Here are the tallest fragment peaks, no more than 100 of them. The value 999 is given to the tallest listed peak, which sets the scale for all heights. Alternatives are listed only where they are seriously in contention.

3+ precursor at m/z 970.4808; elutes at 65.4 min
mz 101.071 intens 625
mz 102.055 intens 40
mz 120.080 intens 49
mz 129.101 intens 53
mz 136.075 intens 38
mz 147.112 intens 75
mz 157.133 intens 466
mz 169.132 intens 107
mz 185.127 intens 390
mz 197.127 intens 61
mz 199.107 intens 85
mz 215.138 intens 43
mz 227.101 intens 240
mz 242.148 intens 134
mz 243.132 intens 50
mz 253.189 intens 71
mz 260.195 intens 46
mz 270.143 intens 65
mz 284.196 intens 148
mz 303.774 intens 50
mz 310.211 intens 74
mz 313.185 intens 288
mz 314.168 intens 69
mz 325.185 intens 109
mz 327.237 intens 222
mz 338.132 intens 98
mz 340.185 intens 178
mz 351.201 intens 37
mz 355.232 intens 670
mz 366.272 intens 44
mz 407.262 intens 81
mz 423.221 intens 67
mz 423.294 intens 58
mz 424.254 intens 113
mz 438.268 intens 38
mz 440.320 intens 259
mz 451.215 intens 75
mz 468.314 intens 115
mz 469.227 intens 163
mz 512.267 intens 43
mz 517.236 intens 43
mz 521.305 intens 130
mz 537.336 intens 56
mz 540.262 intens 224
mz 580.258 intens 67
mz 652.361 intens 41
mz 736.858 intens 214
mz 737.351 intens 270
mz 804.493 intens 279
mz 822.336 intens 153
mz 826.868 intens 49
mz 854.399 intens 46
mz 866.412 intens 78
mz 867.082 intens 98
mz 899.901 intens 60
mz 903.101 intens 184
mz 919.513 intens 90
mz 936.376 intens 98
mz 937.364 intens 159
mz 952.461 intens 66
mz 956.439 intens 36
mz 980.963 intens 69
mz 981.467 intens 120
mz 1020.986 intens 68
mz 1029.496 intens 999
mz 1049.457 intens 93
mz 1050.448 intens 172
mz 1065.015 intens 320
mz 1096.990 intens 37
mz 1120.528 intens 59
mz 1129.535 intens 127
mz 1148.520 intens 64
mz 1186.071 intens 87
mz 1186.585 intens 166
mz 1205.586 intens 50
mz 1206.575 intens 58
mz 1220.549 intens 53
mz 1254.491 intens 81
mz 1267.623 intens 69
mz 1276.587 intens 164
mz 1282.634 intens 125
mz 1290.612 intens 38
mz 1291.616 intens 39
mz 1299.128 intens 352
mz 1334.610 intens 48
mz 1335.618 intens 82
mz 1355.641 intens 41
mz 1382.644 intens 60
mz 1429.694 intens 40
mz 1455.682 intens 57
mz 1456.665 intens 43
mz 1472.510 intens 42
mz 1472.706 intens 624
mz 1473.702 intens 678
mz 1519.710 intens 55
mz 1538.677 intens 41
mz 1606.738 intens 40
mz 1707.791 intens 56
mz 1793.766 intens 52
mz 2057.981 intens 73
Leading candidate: AIQPELEAPGPVTSHDC(cam)STN(deam)GLINFIK
Probability correct: 99%
Runners-up: none
Modified residues: carbamidomethylation on C17 and deamidation on N20
Calculated monoisotopic mass: 2908.4277 Da
Explained intensity: 46%
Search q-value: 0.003
Protein match: Glucose-6-phosphate isomerase (LOC116289815, A0A6P8HIW4)
Neutral mass: 2908.421 Da
Residues whose order the peaks leave open: A1-I2, P4-E5, P11-V12, C17-T19, G21-I23
Peak labels:
101.07,Imm-Q
102.06,Imm-E
120.08,Imm-F
129.10,y1-H2O
147.11,y1
157.13,a2
185.13,b2
260.20,y2
284.20,int(GLI)
313.19,b3
314.17,int(LEA)
340.19,int(PEL)
351.20,int(PGPV)
407.26,y3
469.23,int(PELE)
521.31,y4
540.26,int(PELEA)
652.36,b6
804.49,y7
854.40,y15 2+
866.41,y24 3+
919.51,y8
952.46,y17 2+
980.96,y18 2+
981.47,y18 2+ isotope
1020.99,y19-NH3 2+
1029.50,y19 2+
1065.02,y20 2+
1120.53,y21-H2O 2+
1129.54,y21 2+
1186.07,y22 2+
1267.62,y11
1290.61,y24-NH3 2+
1299.13,y24 2+
1382.64,y12
1519.71,y13
1606.74,y14
1707.79,y15
2057.98,y19

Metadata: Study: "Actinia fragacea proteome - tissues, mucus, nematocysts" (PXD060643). The sample was obtained from Actinia fragacea. Sample details: extract: SDT buffer protein extract, trypsin digest. Digestion enzyme: trypsin. The spectra were recorded on Q Exactive HF.